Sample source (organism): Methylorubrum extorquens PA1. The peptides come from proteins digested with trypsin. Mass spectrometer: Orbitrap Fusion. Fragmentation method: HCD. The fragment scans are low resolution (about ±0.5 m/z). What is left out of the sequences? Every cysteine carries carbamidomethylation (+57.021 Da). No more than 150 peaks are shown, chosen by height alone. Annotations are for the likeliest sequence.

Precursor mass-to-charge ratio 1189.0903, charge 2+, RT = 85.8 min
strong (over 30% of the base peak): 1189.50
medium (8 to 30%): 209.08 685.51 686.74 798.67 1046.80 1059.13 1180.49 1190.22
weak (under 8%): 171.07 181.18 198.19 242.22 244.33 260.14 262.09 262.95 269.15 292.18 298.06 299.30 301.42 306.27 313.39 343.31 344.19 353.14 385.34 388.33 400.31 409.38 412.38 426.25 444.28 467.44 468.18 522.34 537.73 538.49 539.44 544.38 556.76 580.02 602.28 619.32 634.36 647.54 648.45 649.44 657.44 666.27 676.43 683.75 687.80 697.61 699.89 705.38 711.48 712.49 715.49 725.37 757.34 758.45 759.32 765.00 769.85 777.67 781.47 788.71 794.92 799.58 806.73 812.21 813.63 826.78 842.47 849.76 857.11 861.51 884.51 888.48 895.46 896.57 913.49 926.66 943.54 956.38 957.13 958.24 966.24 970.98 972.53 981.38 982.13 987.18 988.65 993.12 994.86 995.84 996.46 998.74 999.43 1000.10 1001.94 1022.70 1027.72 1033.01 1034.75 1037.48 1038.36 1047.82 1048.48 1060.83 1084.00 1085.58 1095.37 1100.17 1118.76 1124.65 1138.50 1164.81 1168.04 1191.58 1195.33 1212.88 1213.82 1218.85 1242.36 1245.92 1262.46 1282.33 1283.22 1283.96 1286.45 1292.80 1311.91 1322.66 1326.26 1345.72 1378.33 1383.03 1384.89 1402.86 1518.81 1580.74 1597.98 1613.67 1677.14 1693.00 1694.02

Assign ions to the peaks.
244.33: y2; 301.42: y3; 388.33: y4; 685.51: y7; 798.67: y8; 1212.88: y11; 1311.91: y12; 1383.03: y13; 209.08: b2; 409.38: b4; 666.27: b6; 781.47: b7; 1693.00: b15; 648.45: b6-H2O; 649.44: b6-NH3; 181.18: a2; 1180.49: p-H2O²⁺; 799.58: y8 13C

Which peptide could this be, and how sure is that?
HAAEQEDDVAVDLWIPSLSGPK - 0.99

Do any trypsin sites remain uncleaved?
It has none.

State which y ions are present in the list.
y2, y3, y4, y7, y8, y11, y12 and y13.

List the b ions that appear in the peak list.
b2, b4, b6, b7 and b15.